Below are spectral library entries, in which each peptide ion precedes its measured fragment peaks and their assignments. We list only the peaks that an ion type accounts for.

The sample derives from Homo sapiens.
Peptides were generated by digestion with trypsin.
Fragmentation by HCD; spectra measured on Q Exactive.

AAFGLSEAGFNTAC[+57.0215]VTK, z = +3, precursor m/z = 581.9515
102.055	6	E immonium
115.087	16	a2
120.081	100	F immonium
129.102	9	y1-H2O
130.086	7	y1-NH3
133.043	3	C(cam) immonium
143.082	10	b2
143.118	5	GL-CO internal
145.097	4	TA-CO internal
147.113	9	y1
171.112	4	GL internal
173.092	3	TA internal
177.102	8	FG-CO internal
189.086	5	SE-CO internal
201.123	5	LS internal
205.097	8	FG internal
216.098	5	NT internal
217.082	9	SE internal
248.160	12	y2
258.144	3	GLS internal
276.133	4	AFG internal
288.119	5	SEA internal
347.172	6	b4
347.228	7	y3
388.190	4	y7-H2O^2
432.259	4	a5
460.255	3	b5
507.259	14	y4
578.296	19	y5
662.321	3	y6-NH3
679.343	17	y6
775.370	8	y7-H2O
776.359	9	y7-NH3
793.384	27	y7
922.439	4	y8-H2O
979.462	6	y9-H2O
980.453	7	y9-NH3
997.474	11	y9
1050.499	5	y10-H2O
1051.489	5	y10-NH3
1068.505	7	y10
Confidence: very strong

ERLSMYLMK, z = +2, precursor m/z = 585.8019
104.053	33	M immonium
129.102	39	y1-H2O
130.086	33	y1-NH3
136.076	32	Y immonium
147.113	56	y1
260.143	7	y2-H2O
269.124	5	b2-NH3
278.153	42	y2
286.151	5	b2
390.689	3	b6^2
391.236	8	y3
486.266	3	b4
521.281	10	y8^2
576.798	6	prec-H2O^2
589.311	5	a5
617.307	34	b5
752.374	23	a6
762.355	3	b6-H2O
763.344	3	b6-NH3
772.371	4	y6
780.369	90	b6
865.458	68	a7
875.437	3	b7-H2O
885.456	4	y7
893.453	100	b7
996.498	36	a8
1024.493	37	b8
Confidence: very strong

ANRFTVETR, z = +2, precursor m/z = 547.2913
102.055	3	E immonium
112.087	8	R-NH3 immonium
120.081	4	F immonium
158.092	14	a2
169.061	3	b2-NH3
175.119	39	y1
186.087	7	b2
259.140	11	y2-NH3
276.166	100	y2
325.162	7	b3-NH3
342.188	11	b3
405.209	7	y3
446.237	7	y7-NH3^2
454.748	5	y7^2
503.259	3	y8-NH3^2
504.275	8	y4
538.288	13	prec-H2O^2
538.780	12	prec-NH3^2
590.304	7	b5
605.323	21	y5
661.377	7	a6
689.371	15	b6
752.391	33	y6
790.418	28	a7
801.389	2	b7-NH3
818.413	86	b7
891.465	16	y7-NH3
901.450	5	b8-H2O
919.460	10	b8
Confidence: very strong